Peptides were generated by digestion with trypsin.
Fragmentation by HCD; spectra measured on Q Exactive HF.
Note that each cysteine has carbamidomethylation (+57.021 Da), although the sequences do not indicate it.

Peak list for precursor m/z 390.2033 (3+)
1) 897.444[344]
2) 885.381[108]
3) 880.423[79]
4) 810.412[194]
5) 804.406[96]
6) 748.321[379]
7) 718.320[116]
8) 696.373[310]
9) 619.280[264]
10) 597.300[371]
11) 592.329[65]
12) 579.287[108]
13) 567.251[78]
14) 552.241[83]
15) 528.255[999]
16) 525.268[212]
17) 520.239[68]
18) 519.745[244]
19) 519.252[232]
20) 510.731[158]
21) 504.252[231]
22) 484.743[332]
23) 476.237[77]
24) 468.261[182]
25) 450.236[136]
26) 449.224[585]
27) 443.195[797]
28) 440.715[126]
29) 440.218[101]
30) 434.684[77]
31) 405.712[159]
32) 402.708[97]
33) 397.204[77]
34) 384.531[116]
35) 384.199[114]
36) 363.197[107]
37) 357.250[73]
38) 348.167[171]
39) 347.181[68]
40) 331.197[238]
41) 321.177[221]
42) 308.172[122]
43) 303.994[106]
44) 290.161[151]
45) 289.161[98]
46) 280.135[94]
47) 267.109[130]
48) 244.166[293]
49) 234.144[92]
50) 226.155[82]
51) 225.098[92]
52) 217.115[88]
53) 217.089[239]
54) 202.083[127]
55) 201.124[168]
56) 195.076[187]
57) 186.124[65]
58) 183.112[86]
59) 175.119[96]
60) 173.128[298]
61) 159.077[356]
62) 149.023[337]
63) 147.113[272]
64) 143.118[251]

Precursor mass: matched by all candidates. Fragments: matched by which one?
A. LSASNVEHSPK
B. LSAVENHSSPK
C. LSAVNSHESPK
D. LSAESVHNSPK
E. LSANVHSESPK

The answer is A. The b and y ions that match come to 13 for A, 8 for B, 9 for C, 8 for D and 8 for E.

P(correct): 0.99
Fragment annotation:
mz,ion
147.113,y(1)
159.077,internal SA
173.128,a(2)
183.112,b(2)-H2O
201.124,b(2)
202.083,internal SN
225.098,internal HS
226.155,y(2)-H2O
244.166,y(2)
267.109,internal EH
331.197,y(3)
384.199,precursor-H2O+++
384.531,precursor-NH3+++
405.712,y(7)++
440.218,y(8)-H2O++
440.715,y(8)-NH3++
449.224,y(8)++
468.261,y(4)
476.237,y(9)-NH3++
484.743,y(9)++
519.252,y(10)-H2O++
519.745,y(10)-NH3++
528.255,y(10)++
579.287,y(5)-H2O
597.300,y(5)
696.373,y(6)
810.412,y(7)
880.423,y(8)-NH3
897.444,y(8)
Probably mixed in: LGIHEDSQNR (3+), giving y(1) 175.119, y(2) 289.161, y(4) 504.252, y(5) 619.280, y(6) 748.321, y(7) 885.381